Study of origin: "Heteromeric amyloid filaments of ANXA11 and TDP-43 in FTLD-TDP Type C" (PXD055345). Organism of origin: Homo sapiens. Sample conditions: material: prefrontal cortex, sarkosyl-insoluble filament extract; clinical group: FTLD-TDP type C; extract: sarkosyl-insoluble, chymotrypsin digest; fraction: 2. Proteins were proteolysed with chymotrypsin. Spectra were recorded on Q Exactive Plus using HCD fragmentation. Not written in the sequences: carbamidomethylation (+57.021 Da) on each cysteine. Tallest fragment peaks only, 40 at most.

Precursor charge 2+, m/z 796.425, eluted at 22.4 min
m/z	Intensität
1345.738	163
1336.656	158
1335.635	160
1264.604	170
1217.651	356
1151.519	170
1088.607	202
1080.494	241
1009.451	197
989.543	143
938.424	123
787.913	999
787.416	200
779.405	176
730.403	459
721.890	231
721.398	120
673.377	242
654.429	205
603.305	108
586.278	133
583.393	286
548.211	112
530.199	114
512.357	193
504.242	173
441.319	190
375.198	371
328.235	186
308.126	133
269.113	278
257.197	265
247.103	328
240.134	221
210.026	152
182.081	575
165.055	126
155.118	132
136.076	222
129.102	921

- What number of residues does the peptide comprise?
  Residue count: 15.

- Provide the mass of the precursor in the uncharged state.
  (m/z − 1.00728) × 2 = 1590.835 Da.

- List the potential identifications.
    KKALAAAGYDVEKNN (confidence 99%)

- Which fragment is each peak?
  y2 (247.10), y3 (375.20), y4 (504.24), y5 (603.31), y8 (938.42), y9 (1009.45), y10 (1080.49), y11 (1151.52), y12 (1264.60), y13 (1335.64), b2 (257.20), b3 (328.24), b4 (441.32), b5 (512.36), b6 (583.39), b7 (654.43), b10 (989.54), b11 (1088.61), b12 (1217.65), b13 (1345.74), b13++ (673.38), b14++ (730.40), y5-NH3 (586.28), b14-H2O++ (721.40), b14-NH3++ (721.89), precursor-H2O++ (787.42), precursor-NH3++ (787.91), imm. Y (136.08)

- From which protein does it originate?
  Histone H1.4 (H1-4, P10412), residues 63 to 77; the same sequence is also encoded elsewhere (other genes: 4).

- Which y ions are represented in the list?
  y2, y3, y4, y5, y8, y9, y10, y11, y12 and y13.

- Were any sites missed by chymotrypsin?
  Missed after L4 and Y9; count 2.

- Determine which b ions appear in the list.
  b2, b3, b4, b5, b6, b7, b10, b11, b12, b13 and b14.